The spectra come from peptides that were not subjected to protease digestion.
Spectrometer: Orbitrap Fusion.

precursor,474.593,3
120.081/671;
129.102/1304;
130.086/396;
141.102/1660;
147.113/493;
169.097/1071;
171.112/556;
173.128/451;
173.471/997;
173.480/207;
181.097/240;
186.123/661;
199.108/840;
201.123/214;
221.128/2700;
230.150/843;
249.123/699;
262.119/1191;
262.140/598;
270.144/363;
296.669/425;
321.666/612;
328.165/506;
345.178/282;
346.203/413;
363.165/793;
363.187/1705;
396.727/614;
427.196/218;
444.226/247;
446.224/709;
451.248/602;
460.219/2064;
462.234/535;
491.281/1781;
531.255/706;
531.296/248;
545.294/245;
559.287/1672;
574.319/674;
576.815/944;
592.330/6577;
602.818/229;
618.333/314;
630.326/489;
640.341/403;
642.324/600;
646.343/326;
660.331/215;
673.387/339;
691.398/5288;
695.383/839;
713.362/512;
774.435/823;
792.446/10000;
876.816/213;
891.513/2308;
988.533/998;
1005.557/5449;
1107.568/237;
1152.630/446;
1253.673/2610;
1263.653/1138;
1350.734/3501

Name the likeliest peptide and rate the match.
APTFNVTVTKTDK (confidence 0.99)

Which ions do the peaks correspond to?
792.446: y7+ | 592.330: y5+ | 1005.557: y9+ | 691.398: y6+ | 1350.734: y12+ | 221.128: TF-CO internal | 1253.673: y11+ | 891.513: y8+ | 460.219: PTFN internal | 491.281: y4+ | 363.187: y3+ | 559.287: PTFNV internal | 141.102: a2+ | 129.102: y1-H2O+ | 262.119: FN internal | 169.097: b2+ | 988.533: y9-NH3+ | 576.815: y10++ | 230.150: TK internal | 199.108: PT internal | 774.435: y7-H2O+ | 363.165: TFN internal | 446.224: TKTD internal | 531.255: b5+ | 249.123: TF internal | 574.319: y5-H2O+ | 120.081: imm(F) | 396.727: y7++ | 262.140: y2+ | 171.112: PT-CO internal | 462.234: TFNV internal | 713.362: b7-H2O+ | 147.113: y1+ | 630.326: b6+ | 173.128: VT-CO internal | 1152.630: y10+ | 296.669: y5++ | 346.203: y6++ | 130.086: y1-NH3+ | 270.144: b3+ | 673.387: y6-H2O+ | 618.333: y11-H2O++ | 345.178: y3-H2O+ | 181.097: PT-H2O internal | 660.331: PTFNVT internal | 201.123: VT internal